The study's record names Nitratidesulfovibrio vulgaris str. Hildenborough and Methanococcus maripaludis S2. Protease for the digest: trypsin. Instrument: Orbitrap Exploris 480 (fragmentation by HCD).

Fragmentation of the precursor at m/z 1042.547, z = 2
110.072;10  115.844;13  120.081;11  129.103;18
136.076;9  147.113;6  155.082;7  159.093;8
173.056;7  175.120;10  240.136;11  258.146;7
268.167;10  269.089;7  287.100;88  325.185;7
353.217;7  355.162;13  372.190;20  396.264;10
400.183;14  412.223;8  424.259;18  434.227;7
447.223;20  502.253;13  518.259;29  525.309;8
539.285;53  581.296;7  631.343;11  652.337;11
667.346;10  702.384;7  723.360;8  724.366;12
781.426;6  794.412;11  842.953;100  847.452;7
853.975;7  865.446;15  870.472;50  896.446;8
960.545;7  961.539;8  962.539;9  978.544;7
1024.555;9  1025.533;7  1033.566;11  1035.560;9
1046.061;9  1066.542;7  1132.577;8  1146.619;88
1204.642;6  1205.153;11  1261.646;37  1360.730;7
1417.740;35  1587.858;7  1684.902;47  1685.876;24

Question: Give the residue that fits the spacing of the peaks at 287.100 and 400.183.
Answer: The spacing of 113.083 matches leucine or isoleucine (L/I), whose residue mass is 113.084.

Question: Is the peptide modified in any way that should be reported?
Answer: No, none.

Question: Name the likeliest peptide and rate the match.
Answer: DGNIPGLGVDPALAAAAFSAEK
Reliability: 0.99

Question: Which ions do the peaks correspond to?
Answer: 842.953 [y(18)^2], 287.100 [b(3)], 1146.619 [y(12)], 539.285 [internal-PGLGVD], 1684.902 [y(18)], 1261.646 [y(13)], 1417.740 [y(15)], 372.190 [a(4)], 424.259 [internal-PGLGV], 129.103 [y(1)-H2O], 865.446 [y(9)], 400.183 [b(4)], 724.366 [b(8)], 120.081 [imm(F)], 794.412 [y(8)], 652.337 [y(6)], 268.167 [internal-IPG], 667.346 [b(7)], 258.146 [y(2)-H2O], 434.227 [y(4)], 581.296 [y(5)], 173.056 [b(2)], 155.082 [internal-PG], 269.089 [b(3)-H2O], 1360.730 [y(14)], 1587.858 [y(17)], 353.217 [internal-PALA], 147.113 [y(1)]

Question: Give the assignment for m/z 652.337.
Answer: You are looking at y(6) at m/z 652.337, which corresponds to the last 6 residues (AFSAEK), charge 1+.

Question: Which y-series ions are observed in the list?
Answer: y1, y4, y5, y6, y8, y9, y12, y13, y14, y15, y17 and y18.